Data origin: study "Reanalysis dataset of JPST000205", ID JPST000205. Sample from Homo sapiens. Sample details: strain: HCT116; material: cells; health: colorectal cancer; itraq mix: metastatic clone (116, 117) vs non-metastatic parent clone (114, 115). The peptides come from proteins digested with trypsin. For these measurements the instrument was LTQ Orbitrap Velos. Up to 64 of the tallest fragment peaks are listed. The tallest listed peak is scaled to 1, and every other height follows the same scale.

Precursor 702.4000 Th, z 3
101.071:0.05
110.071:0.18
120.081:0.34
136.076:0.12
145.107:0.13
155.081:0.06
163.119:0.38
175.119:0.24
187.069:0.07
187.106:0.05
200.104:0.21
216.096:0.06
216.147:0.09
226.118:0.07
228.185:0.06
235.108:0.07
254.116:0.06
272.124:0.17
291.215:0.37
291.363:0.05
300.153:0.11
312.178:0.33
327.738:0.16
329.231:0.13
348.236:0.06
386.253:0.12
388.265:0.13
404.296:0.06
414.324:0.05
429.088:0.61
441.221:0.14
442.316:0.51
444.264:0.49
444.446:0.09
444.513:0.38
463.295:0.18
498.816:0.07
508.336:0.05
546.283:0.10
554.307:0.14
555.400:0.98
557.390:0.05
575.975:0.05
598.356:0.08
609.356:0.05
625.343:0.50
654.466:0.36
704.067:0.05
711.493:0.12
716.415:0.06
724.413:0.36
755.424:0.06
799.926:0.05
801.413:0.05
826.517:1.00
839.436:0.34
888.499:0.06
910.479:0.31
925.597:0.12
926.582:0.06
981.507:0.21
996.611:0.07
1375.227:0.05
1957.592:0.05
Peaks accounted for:
- 101.071: immonium Q
- 110.071: immonium H
- 175.119: y1
- 200.104: AQ internal
- 216.147: b1
- 272.124: VGD internal
- 312.178: y2
- 329.231: b2
- 414.324: a3
- 441.221: y3
- 442.316: b3
- 546.283: y10-H2O 2+
- 554.307: y4
- 555.400: b4
- 625.343: y5
- 654.466: b5
- 711.493: b6
- 724.413: y6
- 826.517: b7
- 839.436: y7
- 910.479: y8
- 981.507: y9
- 996.611: b9
First choice: [+144.1021]-ALLLVGDVAQAADVAIEHR, confident
Modified residues: an iTRAQ 4-plex tag on the N-terminus; Bonds covered: 17 of 18; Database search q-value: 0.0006; From protein: Vacuolar protein sorting-associated protein 16 homolog (VPS16, Q9H269); Residues: 787-805; Neutral mass: 2104.178 Da; Residues whose order the peaks leave open: V8-A9